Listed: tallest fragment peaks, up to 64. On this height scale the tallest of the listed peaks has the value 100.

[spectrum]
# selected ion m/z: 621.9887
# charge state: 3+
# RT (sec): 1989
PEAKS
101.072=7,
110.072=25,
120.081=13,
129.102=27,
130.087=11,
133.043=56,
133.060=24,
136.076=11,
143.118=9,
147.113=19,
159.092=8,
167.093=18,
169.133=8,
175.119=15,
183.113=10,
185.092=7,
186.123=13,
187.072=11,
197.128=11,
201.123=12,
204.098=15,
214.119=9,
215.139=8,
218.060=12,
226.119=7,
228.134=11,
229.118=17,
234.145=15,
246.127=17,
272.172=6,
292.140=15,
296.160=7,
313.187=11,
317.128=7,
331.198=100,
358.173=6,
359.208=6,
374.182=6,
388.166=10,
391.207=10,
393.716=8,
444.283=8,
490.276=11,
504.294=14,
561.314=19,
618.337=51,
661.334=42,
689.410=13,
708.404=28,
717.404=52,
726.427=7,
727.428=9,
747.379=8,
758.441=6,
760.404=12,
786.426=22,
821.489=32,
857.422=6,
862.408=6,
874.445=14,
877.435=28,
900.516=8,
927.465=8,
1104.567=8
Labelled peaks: y1 (147.11); y2 (234.15); y3 (331.20); y4 (444.28); y6 (661.33); y7 (760.40); y8 (874.45); b2 (292.14); b3 (391.21); b4 (504.29); b5 (561.31); b6 (618.34); b7 (717.40); b7++ (359.21); b8 (877.44); b10 (1104.57); y1-H2O (129.10); y1-NH3 (130.09); y3-H2O (313.19); y8-NH3 (857.42); a1 (167.09); a7 (689.41); int. PV-CO (169.13); int. PS (185.09); int. NV-CO (186.12); int. PV (197.13); int. NV (214.12); int. GC[Carbamidomethyl] (218.06); int. LN (228.13); int. GVC[Carbamidomethyl] (317.13); int. C[Carbamidomethyl]LN (388.17); immonium H (110.07); immonium C(cam) (133.04)
Sequences that fit:
* [Carbamidomethyl]-HPVLGGVC[Carbamidomethyl]LNVGC[Carbamidomethyl]IPSK	0.40
* H[Carbamidomethyl]PVLGGVC[Carbamidomethyl]LNVGC[Carbamidomethyl]IPSK	0.30

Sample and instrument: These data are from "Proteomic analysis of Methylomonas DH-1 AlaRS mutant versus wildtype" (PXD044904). Species: Methylomonas sp. Sample conditions: strain: DH-1; material: cells; medium: nitrate mineral salts medium with 20% methane. For digestion, trypsin was used. Run on Q Exactive Plus, fragmented with HCD.